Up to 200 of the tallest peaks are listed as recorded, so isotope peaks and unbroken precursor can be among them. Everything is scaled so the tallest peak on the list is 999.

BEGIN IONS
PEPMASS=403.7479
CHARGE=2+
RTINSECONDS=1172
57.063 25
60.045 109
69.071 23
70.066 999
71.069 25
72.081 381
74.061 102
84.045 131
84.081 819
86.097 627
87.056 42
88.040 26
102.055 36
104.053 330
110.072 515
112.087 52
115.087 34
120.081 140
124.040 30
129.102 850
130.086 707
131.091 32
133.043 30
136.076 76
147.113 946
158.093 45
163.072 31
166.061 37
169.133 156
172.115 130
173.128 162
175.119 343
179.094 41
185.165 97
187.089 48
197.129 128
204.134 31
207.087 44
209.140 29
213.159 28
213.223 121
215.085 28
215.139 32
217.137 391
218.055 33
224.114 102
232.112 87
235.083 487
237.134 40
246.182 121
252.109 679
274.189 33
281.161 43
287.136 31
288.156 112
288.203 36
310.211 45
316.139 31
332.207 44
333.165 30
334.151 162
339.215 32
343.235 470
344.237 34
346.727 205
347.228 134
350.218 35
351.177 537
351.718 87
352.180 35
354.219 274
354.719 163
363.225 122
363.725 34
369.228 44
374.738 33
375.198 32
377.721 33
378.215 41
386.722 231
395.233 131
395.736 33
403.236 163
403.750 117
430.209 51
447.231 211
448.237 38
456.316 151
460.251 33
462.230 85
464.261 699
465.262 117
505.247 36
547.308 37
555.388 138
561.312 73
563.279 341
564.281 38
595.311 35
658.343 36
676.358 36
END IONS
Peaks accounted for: imm P (70.066); imm P isotope (71.069); imm V (72.081); imm K-NH3 (84.081); imm L/I (86.097); a1+ (87.056); imm H (110.072); y1-H2O+ (129.102); y1-NH3+ (130.086); y1-NH3+ isotope (131.091); y1+ (147.113); internal-PV-CO (169.133); internal-VL-CO (185.165); internal-PV (197.129); internal-HV-CO (209.140); internal-VL (213.159); a2+ (224.114); b2-NH3+ (235.083); internal-HV (237.134); y2+ (246.182); b2+ (252.109); b5++ (281.161); internal-VLP (310.211); b3-H2O+ (333.165); b3-NH3+ (334.151); y3+ (343.235); y3+ isotope (344.237); y6++ (346.727); y6++ isotope (347.228); internal-HVL (350.218); b3+ (351.177); b3+ isotope (352.180); p-NH3++ (395.233); p-NH3++ isotope (395.736); p++ (403.750); b4-NH3+ (447.231); b4-NH3+ isotope (448.237); y4+ (456.316); b4+ (464.261); b4+ isotope (465.262); y5+ (555.388); b5+ (561.312)
ID: NHVLPVK
Estimated probability: 99%
Elemental formula: C37H63N11O9 | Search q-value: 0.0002 | Precursor neutral mass: 805.481 Da | Order not fixed by the main ion series: none

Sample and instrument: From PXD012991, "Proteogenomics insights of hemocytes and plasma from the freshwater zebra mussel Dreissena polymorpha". The sample originates from Dreissena polymorpha. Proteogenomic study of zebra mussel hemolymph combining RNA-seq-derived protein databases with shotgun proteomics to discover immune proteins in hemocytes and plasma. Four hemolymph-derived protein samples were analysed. Proteins run briefly into SDS-PAGE, excised as a single band, trypsin digested; peptides analysed by LC-MS/MS on a Q Exactive HF. Proteolytic enzyme: trypsin.